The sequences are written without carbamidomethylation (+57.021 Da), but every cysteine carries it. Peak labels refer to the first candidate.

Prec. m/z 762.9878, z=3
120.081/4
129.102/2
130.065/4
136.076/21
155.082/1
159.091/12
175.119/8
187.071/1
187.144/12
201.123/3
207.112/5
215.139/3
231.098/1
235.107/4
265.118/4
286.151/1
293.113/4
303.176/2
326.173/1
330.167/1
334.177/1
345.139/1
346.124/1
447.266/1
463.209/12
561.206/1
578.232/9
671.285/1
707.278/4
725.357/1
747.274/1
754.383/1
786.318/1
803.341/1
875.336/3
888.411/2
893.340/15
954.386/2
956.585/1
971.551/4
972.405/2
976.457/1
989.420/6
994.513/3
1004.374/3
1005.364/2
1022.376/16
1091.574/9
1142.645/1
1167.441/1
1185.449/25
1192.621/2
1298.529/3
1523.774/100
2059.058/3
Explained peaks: 136.076 is immonium Y; 159.091 is immonium W; 175.119 is y1+; 187.071 is int. EG; 187.144 is a2+; 215.139 is b2+; 231.098 is int. ET; 265.118 is int. YE-CO; 286.151 is y2-NH3+; 293.113 is int. YE; 303.176 is y2+; 330.167 is b3+; 345.139 is y5-H2O++; 346.124 is int. DET; 463.209 is y3+; 561.206 is y4-NH3+; 578.232 is y4+; 671.285 is b6-H2O+; 707.278 is y5+; 747.274 is y6-NH3+; 786.318 is b7-NH3+; 803.341 is b7+; 875.336 is y7-H2O+; 893.340 is y7+; 989.420 is b8+; 1004.374 is y8-H2O+; 1005.364 is y8-NH3+; 1022.376 is y8+; 1167.441 is y9-H2O+; 1185.449 is y9+; 1298.529 is y10+
Sequences that fit:
  TLDETENWLYEEGEDCQR: 99%
Modified residues: only the fixed ones
Mass error: +1.4 ppm
Cleavages seen: 12 of 17
Observed mass: 2285.942 Da

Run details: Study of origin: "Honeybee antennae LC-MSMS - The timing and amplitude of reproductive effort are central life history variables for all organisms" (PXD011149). The sample analysed here came from Apis mellifera. Peptides were produced with trypsin as the protease. Instrument for these spectra: Q Exactive.